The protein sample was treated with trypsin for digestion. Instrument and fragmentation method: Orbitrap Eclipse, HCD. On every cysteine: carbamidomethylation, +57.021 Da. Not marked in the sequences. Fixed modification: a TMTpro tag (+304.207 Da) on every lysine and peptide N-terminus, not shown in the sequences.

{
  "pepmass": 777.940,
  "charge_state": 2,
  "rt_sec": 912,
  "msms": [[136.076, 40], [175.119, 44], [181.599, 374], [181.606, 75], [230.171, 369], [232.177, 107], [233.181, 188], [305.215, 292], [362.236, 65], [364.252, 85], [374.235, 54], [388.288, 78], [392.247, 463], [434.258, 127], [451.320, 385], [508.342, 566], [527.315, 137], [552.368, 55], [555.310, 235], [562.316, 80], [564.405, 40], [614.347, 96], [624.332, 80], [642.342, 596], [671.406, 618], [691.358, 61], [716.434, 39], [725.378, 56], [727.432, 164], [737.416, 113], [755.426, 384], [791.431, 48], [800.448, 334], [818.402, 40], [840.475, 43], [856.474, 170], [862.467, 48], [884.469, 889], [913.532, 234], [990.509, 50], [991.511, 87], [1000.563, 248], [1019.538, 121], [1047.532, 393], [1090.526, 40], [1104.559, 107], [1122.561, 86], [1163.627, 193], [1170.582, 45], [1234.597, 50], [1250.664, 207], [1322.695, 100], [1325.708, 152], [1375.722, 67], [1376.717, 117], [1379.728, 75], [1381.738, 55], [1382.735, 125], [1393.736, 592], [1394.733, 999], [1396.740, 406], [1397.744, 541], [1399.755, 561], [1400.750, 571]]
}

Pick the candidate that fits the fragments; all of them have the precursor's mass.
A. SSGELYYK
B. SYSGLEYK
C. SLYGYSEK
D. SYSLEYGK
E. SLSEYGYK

Select D (SYSLEYGK). Matched b and y ion counts: 4 for A, 8 for B, 4 for C, 14 for D and 6 for E.

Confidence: firm
Fragment annotation: 451.320 y1 | 508.342 y2 | 671.406 y3 | 800.448 y4 | 913.532 y5 | 1000.563 y6 | 1163.627 y7 | 392.247 b1 | 555.310 b2 | 642.342 b3 | 755.426 b4 | 884.469 b5 | 1047.532 b6 | 1104.559 b7 | 624.332 b3-H2O | 737.416 b4-H2O | 364.252 a1 | 527.315 a2 | 614.347 a3 | 727.432 a4 | 856.474 a5 | 1019.538 a6 | 136.076 Imm-Y | 305.215 whole tag